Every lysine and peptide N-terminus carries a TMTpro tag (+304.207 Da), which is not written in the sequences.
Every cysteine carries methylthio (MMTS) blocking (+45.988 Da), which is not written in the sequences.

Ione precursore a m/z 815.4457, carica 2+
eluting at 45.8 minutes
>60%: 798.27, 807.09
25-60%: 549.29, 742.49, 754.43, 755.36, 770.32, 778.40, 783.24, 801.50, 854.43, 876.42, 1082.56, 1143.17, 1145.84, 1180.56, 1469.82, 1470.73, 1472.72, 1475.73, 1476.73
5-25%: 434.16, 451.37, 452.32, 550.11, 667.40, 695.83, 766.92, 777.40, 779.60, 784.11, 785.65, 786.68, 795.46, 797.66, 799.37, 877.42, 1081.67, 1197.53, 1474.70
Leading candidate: EDEVVSSEK [99%]
Elemental formula: C57[13C]14H118N12[15N]4O26
Theoretical neutral mass: 1628.8754 Da
Cleavages seen: 6 of 8
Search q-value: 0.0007
Organism: Homo sapiens
Fragment ions: b1 at 434.16 | y1 at 451.37 | b2 at 549.29 | y3 at 667.40 | y4 at 754.43 | b4 at 777.40 | b5 at 876.42 | y7 at 1081.67

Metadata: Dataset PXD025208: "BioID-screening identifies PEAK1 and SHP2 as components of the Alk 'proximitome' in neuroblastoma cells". Taxon: Homo sapiens. Streptavidin pull-down of biotinylated proteins, on-bead LysC/trypsin digestion, TMTpro 16-plex labelling, high-pH reversed-phase fractionation into 5 fractions; nanoLC C18 on Orbitrap Fusion Lumos, SPS-MS3 reporter quantitation. Conditions of this sample: strain: neuroblastoma cell line expressing inducible ALK-BirA*; material: cells; extract: streptavidin pull-down of biotinylated proteins. The proteins were cleaved with trypsin. Note that the data were acquired on Orbitrap Fusion Lumos with CID fragmentation. Expect fragment mass errors of up to 0.5 m/z.